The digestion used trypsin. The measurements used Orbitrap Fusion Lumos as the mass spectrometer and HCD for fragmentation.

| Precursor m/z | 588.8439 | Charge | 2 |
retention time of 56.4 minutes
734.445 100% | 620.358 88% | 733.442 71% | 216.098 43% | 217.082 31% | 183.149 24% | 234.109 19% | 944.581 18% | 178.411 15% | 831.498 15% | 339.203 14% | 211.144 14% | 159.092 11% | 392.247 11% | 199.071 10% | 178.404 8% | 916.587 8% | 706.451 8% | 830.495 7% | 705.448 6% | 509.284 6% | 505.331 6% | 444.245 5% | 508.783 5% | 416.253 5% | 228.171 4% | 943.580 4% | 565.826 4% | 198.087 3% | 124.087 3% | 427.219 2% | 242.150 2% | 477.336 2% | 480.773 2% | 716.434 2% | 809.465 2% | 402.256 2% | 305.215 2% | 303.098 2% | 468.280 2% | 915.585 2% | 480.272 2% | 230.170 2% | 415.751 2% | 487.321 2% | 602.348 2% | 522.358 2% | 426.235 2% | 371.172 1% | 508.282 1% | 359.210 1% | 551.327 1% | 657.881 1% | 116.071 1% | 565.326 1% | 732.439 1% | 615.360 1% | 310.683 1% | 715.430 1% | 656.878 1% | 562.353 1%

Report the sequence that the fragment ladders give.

The precursor appears at m/z 588.8439 with charge 2+; its neutral mass is 1175.673 Da.

Beginning at a proton (1.007), read the b ions from the N-terminus:
b1 392.247: +391.240 = S with the terminal +304.21
b2 505.331: +113.084 = L/I
b3 620.358: +115.027 = D
b4 733.442: +113.084 = L/I
b5 830.495: +97.053 = P
b6 943.580: +113.085 = L/I
Spacing between the final b ion and MH+ minus water: 215.09 = a gap consistent with N + T, or Q + S

What the steps support is (tmtpro)-SLDLPL[gap 215.09]; they leave the rest open. Leu and Ile weigh the same, so both are written L.

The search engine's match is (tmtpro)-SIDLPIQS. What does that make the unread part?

215.09 = QS (calculated 215.091)
The whole peptide comes to 1175.672 Da, against 1175.673 measured.

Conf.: 99%
Fragment ions: [(620.358, "b3"), (733.442, "b4"), (216.098, "y2-H2O"), (217.082, "y2-NH3"), (183.149, "int. LP-CO"), (234.109, "y2"), (339.203, "int. PIQ"), (211.144, "int. LP"), (392.247, "b1"), (830.495, "b5"), (705.448, "a4"), (505.331, "b2"), (444.245, "y4"), (943.580, "b6"), (427.219, "y4-NH3"), (242.150, "int. IQ"), (477.336, "a2"), (305.215, "intact tag"), (915.585, "a6"), (487.321, "b2-H2O"), (602.348, "b3-H2O"), (426.235, "y4-H2O"), (715.430, "b4-H2O")]